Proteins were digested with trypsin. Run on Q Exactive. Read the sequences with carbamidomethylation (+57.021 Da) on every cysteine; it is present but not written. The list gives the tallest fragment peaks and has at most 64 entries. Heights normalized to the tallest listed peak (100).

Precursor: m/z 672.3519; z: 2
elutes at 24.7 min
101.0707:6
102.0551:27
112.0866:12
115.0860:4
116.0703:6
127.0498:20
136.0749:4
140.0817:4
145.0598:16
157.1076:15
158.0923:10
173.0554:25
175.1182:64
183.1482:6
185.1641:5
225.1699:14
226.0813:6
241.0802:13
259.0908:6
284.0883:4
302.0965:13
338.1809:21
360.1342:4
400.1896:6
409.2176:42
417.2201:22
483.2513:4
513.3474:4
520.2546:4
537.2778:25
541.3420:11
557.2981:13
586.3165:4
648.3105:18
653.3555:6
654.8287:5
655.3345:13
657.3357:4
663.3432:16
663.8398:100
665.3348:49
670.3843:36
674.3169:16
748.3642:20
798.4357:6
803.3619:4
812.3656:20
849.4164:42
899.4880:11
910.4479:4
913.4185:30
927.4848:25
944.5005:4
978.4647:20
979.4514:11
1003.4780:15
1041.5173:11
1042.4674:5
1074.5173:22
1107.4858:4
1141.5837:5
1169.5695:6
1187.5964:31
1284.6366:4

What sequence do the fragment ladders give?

With a charge of 2+, the precursor at m/z 672.3519 amounts to 1342.689 Da as a neutral molecule.

y ladder (C-terminus first), start = water + proton (19.018):
y1 175.1182: +156.1004 = R
y3 417.2201: +242.1019 = possibly N + Q
y5 674.3169: +257.0968 = possibly A + W, or C(+57.02) + P, or E + Q
y6 803.3619: +129.0450 = E
y8 1003.4780: +200.1161 = possibly L/I + S, or T + V
y9 1074.5173: +71.0393 = A
y10 1187.5964: +113.0791 = L/I
Delta mass, final y ion to intact peptide (MH+): 156.10 = R

From the N-terminus, the b series, with one proton (1.007) as its origin:
b 541.3420: +540.3347 = an unresolved gap
b 670.3843: +129.0423 = E
b 798.4357: +128.0514 = Q
b 927.4848: +129.0491 = E
b 1041.5173: +114.0325 = N
b 1169.5695: +128.0522 = Q
Whole peptide (MH+, less water) minus the last b ion: 156.12 = R

That gives RLA[200.1161 Da]EQENQR; these steps do not settle the rest. Mass does not tell L from I, so L stands for either.

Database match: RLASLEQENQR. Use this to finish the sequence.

- SL: calculated 200.116, observed 200.1161
Peptide mass: 1342.695 Da (calculated).

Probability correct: 0.99
Identified fragments: Q immonium 101.0707, E immonium 102.0551, R-NH3 immonium 112.0866, y1-H2O 157.1076, y1-NH3 158.0923, y1 175.1182, y3-NH3 400.1896, y3 417.2201, a5 513.3474, b5 541.3420, b6-NH3 653.3555, prec-H2O^2 663.3432, prec-NH3^2 663.8398, b6 670.3843, y5 674.3169, b7 798.4357, y6 803.3619, a8 899.4880, b8-NH3 910.4479, b8 927.4848, y8 1003.4780, b9 1041.5173, y9 1074.5173, a10 1141.5837, b10 1169.5695, y10 1187.5964
Further peaks fit a co-eluting peptide: GDEETM(ox)QQAYR, 2+, precursor 672.28. Ions: b2 173.0554, b3 302.0965, y2 338.1809, y3 409.2176, y4 537.2778, y5 665.3348, y6 812.3656, y7 913.4185